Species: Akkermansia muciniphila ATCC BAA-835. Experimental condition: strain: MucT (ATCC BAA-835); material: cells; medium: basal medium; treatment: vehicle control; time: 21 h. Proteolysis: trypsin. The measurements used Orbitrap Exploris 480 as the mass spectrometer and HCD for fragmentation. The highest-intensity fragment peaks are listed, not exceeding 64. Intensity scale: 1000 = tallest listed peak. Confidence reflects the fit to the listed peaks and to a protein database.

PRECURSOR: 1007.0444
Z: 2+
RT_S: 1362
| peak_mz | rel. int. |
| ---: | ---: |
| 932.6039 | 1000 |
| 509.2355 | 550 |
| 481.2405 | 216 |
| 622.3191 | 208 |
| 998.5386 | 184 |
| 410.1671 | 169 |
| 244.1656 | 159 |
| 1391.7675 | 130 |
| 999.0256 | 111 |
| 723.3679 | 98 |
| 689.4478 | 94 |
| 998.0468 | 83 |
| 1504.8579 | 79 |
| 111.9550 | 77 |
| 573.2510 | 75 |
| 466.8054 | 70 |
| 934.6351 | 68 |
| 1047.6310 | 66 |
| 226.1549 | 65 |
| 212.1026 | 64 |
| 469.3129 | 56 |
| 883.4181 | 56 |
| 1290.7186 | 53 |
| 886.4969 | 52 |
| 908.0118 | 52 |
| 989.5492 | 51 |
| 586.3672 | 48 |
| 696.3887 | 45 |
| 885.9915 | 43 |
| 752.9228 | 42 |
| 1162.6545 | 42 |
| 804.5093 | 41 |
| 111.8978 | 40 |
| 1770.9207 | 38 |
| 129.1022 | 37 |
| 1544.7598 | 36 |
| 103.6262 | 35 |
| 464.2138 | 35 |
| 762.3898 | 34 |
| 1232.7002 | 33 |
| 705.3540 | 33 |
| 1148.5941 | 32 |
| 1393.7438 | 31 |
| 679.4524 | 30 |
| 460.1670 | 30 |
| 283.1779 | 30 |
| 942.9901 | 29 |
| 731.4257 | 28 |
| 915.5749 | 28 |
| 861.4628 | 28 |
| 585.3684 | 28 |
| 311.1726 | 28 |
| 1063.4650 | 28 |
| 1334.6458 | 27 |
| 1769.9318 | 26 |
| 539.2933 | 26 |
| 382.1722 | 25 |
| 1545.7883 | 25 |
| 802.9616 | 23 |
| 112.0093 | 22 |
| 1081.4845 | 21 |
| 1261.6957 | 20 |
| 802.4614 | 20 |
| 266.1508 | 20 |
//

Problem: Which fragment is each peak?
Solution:
m/z 129.1022: y1-H2O
m/z 212.1026: int(PN)
m/z 226.1549: y2-H2O
m/z 244.1656: y2
m/z 311.1726: int(PNV)
m/z 382.1722: a4
m/z 410.1671: b4
m/z 460.1670: int(TQDD)
m/z 469.3129: y4
m/z 481.2405: a5
m/z 509.2355: b5
m/z 622.3191: b6
m/z 679.4524: y6
m/z 689.4478: int(PRPLPK)
m/z 696.3887: y12^2
m/z 705.3540: b7-H2O
m/z 723.3679: b7
m/z 752.9228: y13^2
m/z 802.4614: y14^2
m/z 802.9616: y14^2 iso1
m/z 908.0118: y16^2
m/z 915.5749: y8-NH3
m/z 932.6039: y8
m/z 998.0468: prec-H2O^2
m/z 998.5386: prec-NH3^2
m/z 1047.6310: y9
m/z 1063.4650: b10-H2O
m/z 1081.4845: b10
m/z 1162.6545: y10
m/z 1290.7186: y11
m/z 1334.6458: b12
m/z 1391.7675: y12
m/z 1504.8579: y13
m/z 1544.7598: b14
m/z 1769.9318: b16
m/z 1770.9207: b16 iso1

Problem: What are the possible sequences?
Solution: [-17.0265]-QSPNVLTQDDPRPLPKPK, near certain, 99%